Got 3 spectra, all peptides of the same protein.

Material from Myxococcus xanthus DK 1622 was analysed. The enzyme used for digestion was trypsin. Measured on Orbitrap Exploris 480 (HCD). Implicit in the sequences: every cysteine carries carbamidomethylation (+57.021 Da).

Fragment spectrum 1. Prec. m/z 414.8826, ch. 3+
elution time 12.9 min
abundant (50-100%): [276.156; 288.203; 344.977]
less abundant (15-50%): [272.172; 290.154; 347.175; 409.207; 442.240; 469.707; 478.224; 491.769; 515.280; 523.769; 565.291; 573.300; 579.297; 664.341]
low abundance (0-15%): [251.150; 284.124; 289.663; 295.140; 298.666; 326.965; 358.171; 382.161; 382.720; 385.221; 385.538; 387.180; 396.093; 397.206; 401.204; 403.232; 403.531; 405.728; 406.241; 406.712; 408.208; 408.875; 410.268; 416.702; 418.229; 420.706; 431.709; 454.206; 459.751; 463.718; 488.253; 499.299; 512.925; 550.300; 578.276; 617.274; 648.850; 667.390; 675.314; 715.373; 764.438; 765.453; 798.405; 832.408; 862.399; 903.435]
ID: RVEGHNFDIR, confident, 99%
Matched peaks: 288.203 [y2], 290.154 [b5(2+)], 347.175 [b6(2+)], 385.221 [b3], 401.204 [y6(2+)], 403.232 [y3], 408.875 [parent-H2O(3+)], 409.207 [parent-NH3(3+)], 420.706 [b7(2+)], 442.240 [b4], 469.707 [b8-NH3(2+)], 478.224 [b8(2+)], 550.300 [y4], 579.297 [b5], 664.341 [y5]

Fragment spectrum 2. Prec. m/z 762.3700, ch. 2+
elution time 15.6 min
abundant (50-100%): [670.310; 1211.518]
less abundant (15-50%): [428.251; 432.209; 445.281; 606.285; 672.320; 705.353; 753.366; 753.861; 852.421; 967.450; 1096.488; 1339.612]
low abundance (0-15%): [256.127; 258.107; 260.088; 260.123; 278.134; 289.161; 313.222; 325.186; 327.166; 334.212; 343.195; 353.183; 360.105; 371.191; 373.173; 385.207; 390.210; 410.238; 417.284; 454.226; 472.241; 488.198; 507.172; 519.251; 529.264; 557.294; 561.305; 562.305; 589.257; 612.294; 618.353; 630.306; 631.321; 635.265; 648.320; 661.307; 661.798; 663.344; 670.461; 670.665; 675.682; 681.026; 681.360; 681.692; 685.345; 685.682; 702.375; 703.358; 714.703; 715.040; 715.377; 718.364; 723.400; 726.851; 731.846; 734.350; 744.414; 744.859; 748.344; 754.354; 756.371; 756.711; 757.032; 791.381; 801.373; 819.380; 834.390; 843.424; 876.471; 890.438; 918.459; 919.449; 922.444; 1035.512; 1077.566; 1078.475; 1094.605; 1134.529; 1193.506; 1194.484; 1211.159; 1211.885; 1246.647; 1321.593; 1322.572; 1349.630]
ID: ALKDEDFVSETNR, confident, 99%
Matched peaks: 289.161 [y2], 313.222 [b3], 353.183 [y6(2+)], 360.105 [DED internal], 373.173 [KDE internal], 390.210 [y3], 410.238 [b4-H2O], 428.251 [b4], 488.198 [KDED internal], 507.172 [DEDF internal], 519.251 [y4], 557.294 [b5], 589.257 [y5-NH3], 606.285 [y5], 661.307 [y11-H2O(2+)], 661.798 [y11-NH3(2+)], 670.310 [y11(2+)], 672.320 [b6], 705.353 [y6], 726.851 [y12(2+)], 753.366 [parent-H2O(2+)], 753.861 [parent-NH3(2+)], 801.373 [b7-H2O], 819.380 [b7], 852.421 [y7], 918.459 [b8], 967.450 [y8], 1078.475 [y9-H2O], 1096.488 [y9], 1134.529 [b10], 1193.506 [y10-H2O], 1194.484 [y10-NH3], 1211.518 [y10], 1321.593 [y11-H2O], 1322.572 [y11-NH3], 1339.612 [y11], 1349.630 [b12]

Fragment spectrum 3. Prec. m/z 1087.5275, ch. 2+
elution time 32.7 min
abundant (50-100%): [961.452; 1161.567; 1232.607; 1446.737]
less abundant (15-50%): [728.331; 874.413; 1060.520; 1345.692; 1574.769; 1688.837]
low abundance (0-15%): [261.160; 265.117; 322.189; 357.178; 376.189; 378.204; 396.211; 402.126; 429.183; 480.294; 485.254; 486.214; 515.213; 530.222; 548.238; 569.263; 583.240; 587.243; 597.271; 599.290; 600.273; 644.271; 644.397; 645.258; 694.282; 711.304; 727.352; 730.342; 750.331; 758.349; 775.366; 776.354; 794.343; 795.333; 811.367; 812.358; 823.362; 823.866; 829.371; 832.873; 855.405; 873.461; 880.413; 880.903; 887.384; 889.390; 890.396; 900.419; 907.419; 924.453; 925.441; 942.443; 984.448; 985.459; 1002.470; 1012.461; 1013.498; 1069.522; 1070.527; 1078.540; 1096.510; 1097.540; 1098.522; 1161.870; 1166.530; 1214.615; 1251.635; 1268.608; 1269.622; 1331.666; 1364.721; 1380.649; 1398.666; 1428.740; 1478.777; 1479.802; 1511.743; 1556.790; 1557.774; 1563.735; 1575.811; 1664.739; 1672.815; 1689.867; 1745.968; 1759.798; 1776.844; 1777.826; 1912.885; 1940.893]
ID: IENENQTLATVSFQNYFR, confident, 99%
Matched peaks: 322.189 [y2], 357.178 [b3], 485.254 [y3], 486.214 [b4], 583.240 [b5-NH3], 599.290 [y4], 600.273 [b5], 711.304 [b6-NH3], 727.352 [y5], 728.331 [b6], 811.367 [b7-H2O], 812.358 [b7-NH3], 829.371 [b7], 874.413 [y6], 924.453 [b8-H2O], 925.441 [b8-NH3], 942.443 [b8], 961.452 [y7], 1013.498 [b9], 1060.520 [y8], 1078.540 [parent-H2O(2+)], 1096.510 [b10-H2O], 1161.567 [y9], 1214.615 [y10-H2O], 1232.607 [y10], 1345.692 [y11], 1428.740 [y12-H2O], 1446.737 [y12], 1556.790 [y13-H2O], 1557.774 [b14-H2O], 1574.769 [y13], 1688.837 [y14]

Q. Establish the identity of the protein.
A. Protein translocase subunit SecA (secA, Q1D1H8).

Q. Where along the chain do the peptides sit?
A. ALKDEDFVSETNR (37-49), IENENQTLATVSFQNYFR (347-364), RVEGHNFDIR (644-653).

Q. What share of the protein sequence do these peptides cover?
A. They account for 41 of the protein's 940 residues (4%).